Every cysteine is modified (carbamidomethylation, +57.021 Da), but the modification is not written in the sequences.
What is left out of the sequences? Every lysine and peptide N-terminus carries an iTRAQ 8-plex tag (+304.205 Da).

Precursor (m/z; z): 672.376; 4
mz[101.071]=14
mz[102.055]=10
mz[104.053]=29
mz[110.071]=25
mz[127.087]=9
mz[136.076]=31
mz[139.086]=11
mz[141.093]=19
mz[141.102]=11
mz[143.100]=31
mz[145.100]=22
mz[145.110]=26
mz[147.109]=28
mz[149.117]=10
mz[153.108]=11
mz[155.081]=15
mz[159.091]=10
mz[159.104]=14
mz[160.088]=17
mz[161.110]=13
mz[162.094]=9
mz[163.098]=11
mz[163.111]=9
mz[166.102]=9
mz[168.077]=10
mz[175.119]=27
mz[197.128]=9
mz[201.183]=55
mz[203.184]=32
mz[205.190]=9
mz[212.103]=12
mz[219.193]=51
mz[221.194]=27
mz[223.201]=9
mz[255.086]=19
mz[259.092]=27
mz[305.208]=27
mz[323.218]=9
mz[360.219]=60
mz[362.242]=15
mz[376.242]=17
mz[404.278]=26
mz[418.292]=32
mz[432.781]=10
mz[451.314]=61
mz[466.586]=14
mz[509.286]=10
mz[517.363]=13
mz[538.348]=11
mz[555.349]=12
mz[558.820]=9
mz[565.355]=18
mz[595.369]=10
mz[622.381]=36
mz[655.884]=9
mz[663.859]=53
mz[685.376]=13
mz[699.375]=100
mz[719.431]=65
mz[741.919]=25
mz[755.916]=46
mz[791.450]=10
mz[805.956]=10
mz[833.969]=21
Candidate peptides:
1. IVAYHEVGH[Oxidation]ALVGAVMPGGGK (95%)
Modified residues: oxidation on H9
Calculated mass: 2685.4886 Da
Intensity explained: 47%
Cleavages seen: 12 of 20
From protein: ATP-dependent zinc metalloprotease FtsH (ftsH, B0JL29)
Position in protein: 429-449
Organism: Microcystis aeruginosa
Explained peaks:
ion	m/z
y1	451.314
y3	565.355
y4	622.381
y5	719.431
y5 2+	360.219
b1	418.292
b2	517.363
b6 2+	509.286
b7 2+	558.820
b9 2+	663.859
b10 2+	699.375
b10 3+	466.586
b11 2+	755.916
b13 2+	833.969
internal-PG-CO	127.087
internal-PG	155.081
internal-PGG	212.103
imm E	102.055
imm M	104.053
imm H	110.071
imm Y	136.076

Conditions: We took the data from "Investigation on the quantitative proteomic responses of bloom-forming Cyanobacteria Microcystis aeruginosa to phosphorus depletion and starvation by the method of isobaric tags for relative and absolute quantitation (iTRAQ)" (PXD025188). Biological source: Microcystis aeruginosa. Sample details: strain: FACHB-905; material: cells; medium: BG-11 with varied phosphorus; time: 7 days; mixed conditions: phosphorus 5.4 mg/L (2 replicates), 0.054 mg/L (3 replicates), 0 mg/L (3 replicates); fraction: SCX fraction 10. The proteins underwent trypsin digestion. Setup: Q Exactive HF, HCD.